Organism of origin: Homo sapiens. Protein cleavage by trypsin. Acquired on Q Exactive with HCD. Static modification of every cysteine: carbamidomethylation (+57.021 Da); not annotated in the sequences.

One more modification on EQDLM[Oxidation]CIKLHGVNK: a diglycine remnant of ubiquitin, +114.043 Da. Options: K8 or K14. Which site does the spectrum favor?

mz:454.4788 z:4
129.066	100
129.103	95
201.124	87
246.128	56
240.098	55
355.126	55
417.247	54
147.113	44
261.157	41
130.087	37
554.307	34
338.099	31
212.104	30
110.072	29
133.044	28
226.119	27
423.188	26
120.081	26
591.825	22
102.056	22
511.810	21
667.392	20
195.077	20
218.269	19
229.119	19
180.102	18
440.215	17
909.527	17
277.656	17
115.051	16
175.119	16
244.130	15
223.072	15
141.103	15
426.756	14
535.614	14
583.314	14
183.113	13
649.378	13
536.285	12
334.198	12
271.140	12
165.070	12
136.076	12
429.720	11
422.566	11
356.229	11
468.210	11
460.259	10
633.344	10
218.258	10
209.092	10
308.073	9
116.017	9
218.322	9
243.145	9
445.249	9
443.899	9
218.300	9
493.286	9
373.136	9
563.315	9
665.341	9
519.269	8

The assignment to K8 agrees with y1+ at 147.113, y4+ at 417.247 and y5+ at 554.307, while the assignment to K14 does not. The modification sits at K8, so the peptide is EQDLM[Oxidation]CIK[GG]LHGVNK.

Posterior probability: 99%
Annotated peaks: y1+ = 147.11 | y2+ = 261.16 | y4+ = 417.25 | y5+ = 554.31 | y5++ = 277.66 | y6+ = 667.39 | y6++ = 334.20 | y7+ = 909.53 | y8++ = 511.81 | y9++ = 591.83 | y10++ = 665.34 | y10+++ = 443.90 | b3+ = 373.14 | y1-H2O+ = 129.10 | y1-NH3+ = 130.09 | y2-H2O+ = 243.15 | y2-NH3+ = 244.13 | y9-NH3++ = 583.31 | y10-CH4SO++ = 633.34 | b2-H2O+ = 240.10 | b3-H2O+ = 355.13 | b4-H2O+ = 468.21 | a1+ = 102.06 | internal-GVN = 271.14 | internal-K[GG]LH = 493.29 | Imm-H = 110.07 | Imm-C(cam) = 133.04